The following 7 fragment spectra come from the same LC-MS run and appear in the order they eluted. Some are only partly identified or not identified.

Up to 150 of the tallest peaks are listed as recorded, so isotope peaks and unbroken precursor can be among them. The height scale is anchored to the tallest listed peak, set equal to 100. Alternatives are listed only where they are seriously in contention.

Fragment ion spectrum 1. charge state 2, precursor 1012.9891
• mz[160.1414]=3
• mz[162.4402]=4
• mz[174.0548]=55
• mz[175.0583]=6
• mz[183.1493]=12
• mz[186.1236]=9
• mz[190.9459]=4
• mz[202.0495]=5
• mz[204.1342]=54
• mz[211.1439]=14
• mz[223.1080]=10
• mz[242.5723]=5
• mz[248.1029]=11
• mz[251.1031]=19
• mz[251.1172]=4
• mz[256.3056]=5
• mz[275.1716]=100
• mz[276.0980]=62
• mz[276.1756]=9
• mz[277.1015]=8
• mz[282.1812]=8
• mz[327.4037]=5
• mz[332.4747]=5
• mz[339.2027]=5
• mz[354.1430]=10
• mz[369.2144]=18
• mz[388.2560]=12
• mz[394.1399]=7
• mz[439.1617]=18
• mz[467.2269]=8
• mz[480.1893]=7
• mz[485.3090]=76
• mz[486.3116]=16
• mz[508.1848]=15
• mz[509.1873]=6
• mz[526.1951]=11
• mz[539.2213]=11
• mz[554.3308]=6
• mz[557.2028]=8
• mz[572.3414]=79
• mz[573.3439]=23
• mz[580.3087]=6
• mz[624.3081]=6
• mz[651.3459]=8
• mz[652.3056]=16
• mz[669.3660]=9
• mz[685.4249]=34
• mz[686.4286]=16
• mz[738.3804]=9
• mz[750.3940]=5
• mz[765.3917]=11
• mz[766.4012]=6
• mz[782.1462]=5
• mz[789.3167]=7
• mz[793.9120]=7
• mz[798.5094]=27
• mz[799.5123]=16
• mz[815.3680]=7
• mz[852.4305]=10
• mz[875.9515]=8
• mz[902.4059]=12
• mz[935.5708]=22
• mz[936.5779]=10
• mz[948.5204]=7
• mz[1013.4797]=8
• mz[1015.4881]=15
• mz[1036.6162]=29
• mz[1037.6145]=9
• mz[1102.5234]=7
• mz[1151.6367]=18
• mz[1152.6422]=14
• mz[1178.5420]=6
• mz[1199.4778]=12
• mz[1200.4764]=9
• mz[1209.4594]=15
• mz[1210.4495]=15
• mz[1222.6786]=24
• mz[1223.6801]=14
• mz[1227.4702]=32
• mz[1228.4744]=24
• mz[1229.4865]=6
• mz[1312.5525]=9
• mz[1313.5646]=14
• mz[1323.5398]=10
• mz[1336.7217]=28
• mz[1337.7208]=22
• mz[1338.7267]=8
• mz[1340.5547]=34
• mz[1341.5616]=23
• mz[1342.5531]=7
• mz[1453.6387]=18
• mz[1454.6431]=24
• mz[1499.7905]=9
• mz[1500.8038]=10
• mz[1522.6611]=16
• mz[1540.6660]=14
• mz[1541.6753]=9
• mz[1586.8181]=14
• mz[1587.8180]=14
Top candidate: GW(+31.99)YSYNADTHIISPIAGK
Posterior probability: 90%
Modified residues: dioxidation on W2
Error: -0.2 ppm
Species: Flavobacterium johnsoniae
Residues whose order the peaks leave open: G1-W2, G17-K18
Labelled peaks:
y_3	275.17
y_6	572.34
y_5	485.31
b_2	276.10
y_2	204.13
b_11	1340.55
y_7	685.42
b_10	1227.47
y_10	1036.62
y_13	1336.72
y_8	798.51
y_12	1222.68
b_12 isotope	1454.64
b_10 isotope	1228.47
b_11 isotope	1341.56
y_6 isotope	573.34
y_9	935.57
y_13 isotope	1337.72
int(YS)	251.10
b_3	439.16
b_12	1453.64
y_11	1151.64
int(SPIA)	369.21
y_5 isotope	486.31
y_8 isotope	799.51
y_7 isotope	686.43
b_13-H2O	1522.66
b_10-H2O	1209.46
b_4-H2O	508.18
y_15 isotope	1587.82
y_12 isotope	1223.68
y_15	1586.82
a_11 isotope	1313.56
b_13	1540.67
int(PI)	211.14
y_11 isotope	1152.64
int(PI-CO)	183.15
y_4	388.26
a_10	1199.48
b_4	526.20
a_2	248.10
int(YS-CO)	223.11
b_11-NH3	1323.54
y_14 isotope	1500.80
int(DTH)	354.14
y_9 isotope	936.58
y_2-H2O	186.12
y_10 isotope	1037.61
b_13 isotope	1541.68
y_14	1499.79
a_10 isotope	1200.48
y_3 isotope	276.18
a_11	1312.55
y_13 2nd isotope	1338.73
int(DTHI)	467.23
b_2 isotope	277.10
int(PIA)	282.18
y_15++	793.91
y_6-H2O	554.33
b_4-H2O isotope	509.19
b_10 2nd isotope	1229.49
y_14++	750.39
int(PIAG)	339.20

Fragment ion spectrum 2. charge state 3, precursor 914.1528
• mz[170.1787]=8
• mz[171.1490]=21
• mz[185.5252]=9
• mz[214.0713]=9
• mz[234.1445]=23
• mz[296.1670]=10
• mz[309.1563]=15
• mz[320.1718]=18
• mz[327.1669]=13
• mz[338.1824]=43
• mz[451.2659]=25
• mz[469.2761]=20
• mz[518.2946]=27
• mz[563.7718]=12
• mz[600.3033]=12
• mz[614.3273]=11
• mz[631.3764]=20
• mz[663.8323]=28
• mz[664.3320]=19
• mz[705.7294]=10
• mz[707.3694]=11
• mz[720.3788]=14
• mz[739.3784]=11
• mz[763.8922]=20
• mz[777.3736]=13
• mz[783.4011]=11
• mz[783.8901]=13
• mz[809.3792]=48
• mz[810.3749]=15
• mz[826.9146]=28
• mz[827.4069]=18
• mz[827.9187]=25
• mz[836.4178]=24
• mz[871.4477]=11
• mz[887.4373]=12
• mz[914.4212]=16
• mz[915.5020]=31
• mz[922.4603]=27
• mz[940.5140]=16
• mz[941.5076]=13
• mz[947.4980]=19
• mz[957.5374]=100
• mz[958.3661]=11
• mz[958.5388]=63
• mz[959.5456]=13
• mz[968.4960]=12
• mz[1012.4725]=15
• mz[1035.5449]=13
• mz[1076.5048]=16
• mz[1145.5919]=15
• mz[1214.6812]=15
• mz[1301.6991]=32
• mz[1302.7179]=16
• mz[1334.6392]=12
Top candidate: VTHLYLYH(+57.02)NQLSGSIPTQIGNLSK
Posterior probability: 25%
Labelled peaks:
y_9	957.54
y_9 isotope	958.54
b_3	338.18
y_13	1301.70
b_10++	663.83
b_14-H2O++	826.91
y_5	518.29
b_4	451.27
y_2	234.14
b_12++	763.89
y_6	631.38
b_10++ isotope	664.33
b_3-H2O	320.17
y_9-NH3	940.51
int(PTQ-H2O)	309.16
y_20++	1145.59
y_12	1214.68
b_11++	720.38
y_9 2nd isotope	959.55
b_13-NH3++	783.89
int(PTQ)	327.17
b_13-H2O++	783.40
b_5	614.33

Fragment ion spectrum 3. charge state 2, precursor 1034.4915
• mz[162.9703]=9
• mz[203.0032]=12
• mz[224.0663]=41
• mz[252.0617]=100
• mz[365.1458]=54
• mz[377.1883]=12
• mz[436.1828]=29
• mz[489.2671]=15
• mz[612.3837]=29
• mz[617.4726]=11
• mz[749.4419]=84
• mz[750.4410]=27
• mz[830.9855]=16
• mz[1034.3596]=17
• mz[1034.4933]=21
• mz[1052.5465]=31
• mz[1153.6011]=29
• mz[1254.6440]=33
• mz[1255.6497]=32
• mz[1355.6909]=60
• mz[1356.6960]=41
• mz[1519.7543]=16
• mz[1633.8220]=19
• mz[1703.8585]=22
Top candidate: NDIANYTTTTSDHGPVIAR with a sodium ion in place of a proton (+21.982 Da) (unlocalised)
Posterior probability: 90%
Species: Flavobacterium johnsoniae
Labelled peaks:
b_2	252.06
y_7	749.44
y_13	1355.69
b_3	365.15
y_13 isotope	1356.70
a_2	224.07
y_12	1254.64
y_12 isotope	1255.65
y_10	1052.55
y_11	1153.60
y_6	612.38
b_4	436.18
y_7 isotope	750.44
y_16	1703.86
prec++	1034.49

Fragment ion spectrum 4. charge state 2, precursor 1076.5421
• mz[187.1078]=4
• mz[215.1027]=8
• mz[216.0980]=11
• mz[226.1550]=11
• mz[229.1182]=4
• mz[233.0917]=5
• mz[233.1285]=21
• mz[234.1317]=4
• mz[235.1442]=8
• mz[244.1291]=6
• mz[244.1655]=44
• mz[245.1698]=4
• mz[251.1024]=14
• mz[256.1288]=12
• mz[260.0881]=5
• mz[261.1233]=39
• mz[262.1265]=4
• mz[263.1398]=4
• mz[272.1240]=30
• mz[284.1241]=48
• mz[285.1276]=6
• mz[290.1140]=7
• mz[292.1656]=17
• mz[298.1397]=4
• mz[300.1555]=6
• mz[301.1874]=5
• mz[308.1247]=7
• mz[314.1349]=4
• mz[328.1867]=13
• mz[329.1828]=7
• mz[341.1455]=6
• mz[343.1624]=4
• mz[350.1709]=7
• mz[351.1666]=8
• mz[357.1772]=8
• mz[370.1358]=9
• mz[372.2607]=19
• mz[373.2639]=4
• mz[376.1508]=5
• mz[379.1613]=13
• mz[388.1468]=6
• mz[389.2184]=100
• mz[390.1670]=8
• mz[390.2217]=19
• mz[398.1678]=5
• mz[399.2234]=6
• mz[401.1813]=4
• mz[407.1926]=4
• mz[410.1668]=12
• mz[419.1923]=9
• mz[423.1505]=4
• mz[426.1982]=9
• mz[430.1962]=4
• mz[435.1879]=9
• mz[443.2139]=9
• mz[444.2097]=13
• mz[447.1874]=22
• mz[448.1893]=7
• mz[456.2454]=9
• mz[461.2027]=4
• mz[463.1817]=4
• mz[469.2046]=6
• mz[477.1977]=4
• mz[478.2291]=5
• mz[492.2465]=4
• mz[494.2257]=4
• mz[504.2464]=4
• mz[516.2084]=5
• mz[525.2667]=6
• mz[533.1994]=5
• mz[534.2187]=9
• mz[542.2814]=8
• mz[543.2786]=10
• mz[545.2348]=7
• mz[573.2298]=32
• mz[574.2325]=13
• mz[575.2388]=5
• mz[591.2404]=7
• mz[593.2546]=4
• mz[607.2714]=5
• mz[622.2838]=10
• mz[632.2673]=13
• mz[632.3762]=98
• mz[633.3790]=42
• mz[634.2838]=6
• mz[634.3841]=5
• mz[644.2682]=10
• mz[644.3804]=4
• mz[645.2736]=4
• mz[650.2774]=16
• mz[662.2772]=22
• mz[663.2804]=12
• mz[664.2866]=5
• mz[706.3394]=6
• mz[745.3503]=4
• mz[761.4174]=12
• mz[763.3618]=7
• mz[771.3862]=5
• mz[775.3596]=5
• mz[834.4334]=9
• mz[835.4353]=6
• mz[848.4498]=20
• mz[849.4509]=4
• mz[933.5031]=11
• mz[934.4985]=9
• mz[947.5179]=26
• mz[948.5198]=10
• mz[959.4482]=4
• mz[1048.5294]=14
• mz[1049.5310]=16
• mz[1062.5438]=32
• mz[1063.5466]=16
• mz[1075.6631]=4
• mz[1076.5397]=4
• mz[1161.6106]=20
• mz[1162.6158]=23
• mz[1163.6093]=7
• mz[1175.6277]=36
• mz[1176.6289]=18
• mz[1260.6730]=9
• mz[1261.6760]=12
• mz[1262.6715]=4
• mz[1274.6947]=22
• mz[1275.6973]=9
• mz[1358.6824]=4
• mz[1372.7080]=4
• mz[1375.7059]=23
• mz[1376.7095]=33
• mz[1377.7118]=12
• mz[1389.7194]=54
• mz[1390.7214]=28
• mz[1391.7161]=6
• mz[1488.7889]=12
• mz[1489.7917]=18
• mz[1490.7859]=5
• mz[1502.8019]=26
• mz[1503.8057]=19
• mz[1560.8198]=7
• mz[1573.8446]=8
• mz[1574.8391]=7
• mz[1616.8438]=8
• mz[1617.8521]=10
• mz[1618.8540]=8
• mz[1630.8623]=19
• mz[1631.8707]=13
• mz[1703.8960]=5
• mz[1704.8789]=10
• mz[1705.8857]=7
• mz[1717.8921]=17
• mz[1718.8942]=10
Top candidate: unknown

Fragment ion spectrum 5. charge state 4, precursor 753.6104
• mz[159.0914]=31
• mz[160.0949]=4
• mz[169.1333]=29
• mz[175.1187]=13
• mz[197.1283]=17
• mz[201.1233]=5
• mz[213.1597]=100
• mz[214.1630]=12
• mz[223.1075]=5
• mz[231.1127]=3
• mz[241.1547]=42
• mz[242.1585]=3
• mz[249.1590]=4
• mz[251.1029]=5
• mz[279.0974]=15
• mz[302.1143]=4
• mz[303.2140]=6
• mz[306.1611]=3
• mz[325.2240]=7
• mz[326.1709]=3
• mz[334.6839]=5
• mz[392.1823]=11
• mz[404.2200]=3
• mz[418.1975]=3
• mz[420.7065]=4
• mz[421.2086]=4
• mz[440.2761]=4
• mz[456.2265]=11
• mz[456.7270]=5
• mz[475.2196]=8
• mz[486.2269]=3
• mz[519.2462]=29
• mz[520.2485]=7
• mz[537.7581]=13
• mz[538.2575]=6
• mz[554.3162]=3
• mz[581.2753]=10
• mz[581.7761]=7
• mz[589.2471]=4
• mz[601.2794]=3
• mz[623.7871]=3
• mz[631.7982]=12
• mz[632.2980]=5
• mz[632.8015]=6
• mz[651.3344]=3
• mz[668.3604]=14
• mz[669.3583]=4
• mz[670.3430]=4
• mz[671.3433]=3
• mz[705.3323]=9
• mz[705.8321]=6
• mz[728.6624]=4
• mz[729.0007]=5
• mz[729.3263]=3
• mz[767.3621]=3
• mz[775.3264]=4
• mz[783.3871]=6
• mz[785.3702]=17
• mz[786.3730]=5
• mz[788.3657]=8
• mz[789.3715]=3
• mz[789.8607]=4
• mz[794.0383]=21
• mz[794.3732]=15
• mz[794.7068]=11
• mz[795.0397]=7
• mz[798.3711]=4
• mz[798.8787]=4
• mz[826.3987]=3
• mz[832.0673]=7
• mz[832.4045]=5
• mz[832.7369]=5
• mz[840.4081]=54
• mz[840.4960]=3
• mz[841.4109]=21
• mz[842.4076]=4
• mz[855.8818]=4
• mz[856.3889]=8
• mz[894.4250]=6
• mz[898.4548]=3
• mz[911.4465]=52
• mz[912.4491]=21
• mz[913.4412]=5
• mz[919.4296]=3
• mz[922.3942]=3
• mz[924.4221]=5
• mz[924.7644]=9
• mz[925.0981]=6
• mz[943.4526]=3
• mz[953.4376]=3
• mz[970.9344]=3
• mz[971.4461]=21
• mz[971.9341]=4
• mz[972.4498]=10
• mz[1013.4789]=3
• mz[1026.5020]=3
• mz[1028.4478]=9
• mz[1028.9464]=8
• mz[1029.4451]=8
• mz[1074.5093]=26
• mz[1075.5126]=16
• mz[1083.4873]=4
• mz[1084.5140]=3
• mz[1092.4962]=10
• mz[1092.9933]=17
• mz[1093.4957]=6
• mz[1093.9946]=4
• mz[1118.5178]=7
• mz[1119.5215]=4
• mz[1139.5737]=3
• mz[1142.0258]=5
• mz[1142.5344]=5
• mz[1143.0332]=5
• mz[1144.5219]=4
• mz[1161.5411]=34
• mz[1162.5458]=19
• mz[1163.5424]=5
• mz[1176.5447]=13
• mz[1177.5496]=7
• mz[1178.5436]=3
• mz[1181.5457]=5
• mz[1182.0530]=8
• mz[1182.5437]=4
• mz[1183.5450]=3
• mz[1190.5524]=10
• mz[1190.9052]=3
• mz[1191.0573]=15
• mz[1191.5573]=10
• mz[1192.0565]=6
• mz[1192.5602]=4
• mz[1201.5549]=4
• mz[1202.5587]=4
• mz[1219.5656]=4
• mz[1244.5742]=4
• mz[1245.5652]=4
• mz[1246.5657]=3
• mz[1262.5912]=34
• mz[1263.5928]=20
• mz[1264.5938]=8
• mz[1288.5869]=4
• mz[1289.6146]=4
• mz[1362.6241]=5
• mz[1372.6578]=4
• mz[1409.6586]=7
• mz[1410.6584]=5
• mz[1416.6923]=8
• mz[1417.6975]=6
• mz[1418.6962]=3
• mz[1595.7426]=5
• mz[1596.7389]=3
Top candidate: (+26.02)-TLYDIPVKDTEDWFTSYAGDNNHKR
Posterior probability: 80%
Labelled peaks:
a_2	213.16
y_7	840.41
y_8	911.45
b_2	241.15
y_10	1161.54
y_11	1262.59
imm. W	159.09
int(PV-CO)	169.13
b_4	519.25
y_9	1074.51
y_8 isotope	912.45
y_7 isotope	841.41
y_20+++	794.04
y_11 isotope	1263.59
y_10 isotope	1162.55
y_18++ isotope	1092.99
int(PV)	197.13
y_9 isotope	1075.51
y_20++ isotope	1191.06
y_20+++ isotope	794.37
int(YD)	279.10
y_5	668.36
y_9++	537.76
y_1	175.12
y_11++	631.80
a_2 isotope	214.16
y_8++	456.23
int(LYD)	392.18
y_20+++ 2nd isotope	794.71
y_20++	1190.55
y_20++ 2nd isotope	1191.56
y_18++	1092.50
y_10++	581.28
y_17++	1028.45
y_23+++ isotope	924.76
y_12++	705.33
y_11 2nd isotope	1264.59
y_17++ isotope	1028.95
y_17++ 2nd isotope	1029.45
y_20-H2O++ isotope	1182.05
b_12	1416.69
y_20+++ 3rd isotope	795.04
y_12	1409.66
y_10++ isotope	581.78
b_4 isotope	520.25
int(PVK)	325.22
y_12++ isotope	705.83
y_2	303.21
y_23+++ 2nd isotope	925.10
y_18++ 2nd isotope	1093.50
b_12 isotope	1417.70
y_6	783.39
y_8-NH3	894.43
y_20++ 3rd isotope	1192.06
y_11++ 2nd isotope	632.80
y_9++ isotope	538.26
y_19++	1142.03
y_12 isotope	1410.66
y_5++	334.68
y_8++ isotope	456.73
y_11++ isotope	632.30
y_19++ 2nd isotope	1143.03
y_10 2nd isotope	1163.54
int(SY)	251.10
y_19++ isotope	1142.53
int(SY-CO)	223.11
y_23+++	924.42
y_20-H2O++	1181.55
y_13	1595.74
y_18+++ isotope	729.00
y_10-NH3	1144.52
y_7 2nd isotope	842.41
y_13++	798.37
y_13++ isotope	798.88
y_18-H2O++	1083.49
int(PVKDTE)	670.34
y_5 isotope	669.36
int(DW)	302.11
imm. W isotope	160.09
y_11-NH3	1245.57
y_18+++	728.66
y_3	440.28
y_11-H2O	1244.57
y_14++	855.88
y_7++	420.71
y_13-NH3++	789.86
y_18++ 3rd isotope	1093.99
y_7++ isotope	421.21
b_2 isotope	242.16
y_11-NH3 isotope	1246.57
y_16++	970.93
int(PVKDTE) isotope	671.34
y_5-NH3++	326.17
b_11++	651.33
b_3	404.22
y_4	554.32
b_12 2nd isotope	1418.70
y_13 isotope	1596.74

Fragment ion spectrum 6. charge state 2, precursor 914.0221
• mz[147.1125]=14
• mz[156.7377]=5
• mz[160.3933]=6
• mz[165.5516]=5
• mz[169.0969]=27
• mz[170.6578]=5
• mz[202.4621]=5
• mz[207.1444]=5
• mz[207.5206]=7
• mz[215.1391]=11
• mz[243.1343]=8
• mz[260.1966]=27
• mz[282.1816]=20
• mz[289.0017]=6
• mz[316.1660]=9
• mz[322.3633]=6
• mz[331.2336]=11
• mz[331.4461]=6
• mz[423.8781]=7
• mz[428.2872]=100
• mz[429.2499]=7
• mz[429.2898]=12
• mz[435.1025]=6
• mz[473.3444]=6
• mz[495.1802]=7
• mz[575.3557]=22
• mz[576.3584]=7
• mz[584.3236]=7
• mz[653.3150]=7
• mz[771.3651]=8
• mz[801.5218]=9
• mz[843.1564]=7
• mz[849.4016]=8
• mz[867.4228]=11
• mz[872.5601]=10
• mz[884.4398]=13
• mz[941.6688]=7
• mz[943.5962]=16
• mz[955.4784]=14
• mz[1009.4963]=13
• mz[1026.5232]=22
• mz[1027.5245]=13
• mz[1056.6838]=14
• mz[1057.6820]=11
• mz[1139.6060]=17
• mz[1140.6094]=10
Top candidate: IENNDK(+57.02)LAALLFPALK
Posterior probability: 70%
Labelled peaks:
y_4	428.29
int(PA)	169.10
y_2	260.20
b_9	1026.52
y_5	575.36
int(PAL)	282.18
b_10	1139.61
y_9	943.60
y_10	1056.68
y_1	147.11
b_8	955.48
b_7	884.44
b_9-NH3	1009.50
b_9 isotope	1027.52
y_4 isotope	429.29
y_3	331.23
b_7-NH3	867.42
a_2	215.14
y_10 isotope	1057.68
y_8	872.56
b_10 isotope	1140.61
y_7	801.52
int(FPA)	316.17
b_2	243.13
b_6	771.37
int(LFPA)	429.25
y_5 isotope	576.36

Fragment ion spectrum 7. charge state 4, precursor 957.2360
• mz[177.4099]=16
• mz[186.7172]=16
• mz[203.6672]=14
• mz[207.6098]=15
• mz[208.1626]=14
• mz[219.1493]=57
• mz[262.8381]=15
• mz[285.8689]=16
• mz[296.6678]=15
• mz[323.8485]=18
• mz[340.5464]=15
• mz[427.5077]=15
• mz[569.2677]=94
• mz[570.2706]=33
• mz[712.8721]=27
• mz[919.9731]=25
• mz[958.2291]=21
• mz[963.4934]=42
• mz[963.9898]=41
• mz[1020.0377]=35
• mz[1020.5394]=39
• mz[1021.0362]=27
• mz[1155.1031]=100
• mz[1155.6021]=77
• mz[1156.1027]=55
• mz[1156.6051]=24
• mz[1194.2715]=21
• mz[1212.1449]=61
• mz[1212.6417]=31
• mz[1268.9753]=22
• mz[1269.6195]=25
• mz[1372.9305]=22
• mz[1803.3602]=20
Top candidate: FVGDKNYELSNHLGNVLSVVTDRPLFVQN(+0.98)GSSYR
Posterior probability: 60%
Labelled peaks:
y_21++	1155.10
y_5	569.27
y_21++ isotope	1155.60
a_2	219.15
y_21++ 2nd isotope	1156.10
y_17++	963.49
y_17++ isotope	963.99
y_18++ isotope	1020.54
y_18++	1020.04
y_5 isotope	570.27
y_18++ 2nd isotope	1021.04
y_12++	712.87
y_16++	919.97
y_21++ 3rd isotope	1156.61

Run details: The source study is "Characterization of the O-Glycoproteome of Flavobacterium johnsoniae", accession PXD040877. The sample analysed here came from Flavobacterium johnsoniae UW101. Sample conditions: strain: UW101; extract: SDS-PAGE gel bands, trypsin digest. The peptides come from proteins digested with trypsin. Instrument = Orbitrap Fusion Lumos.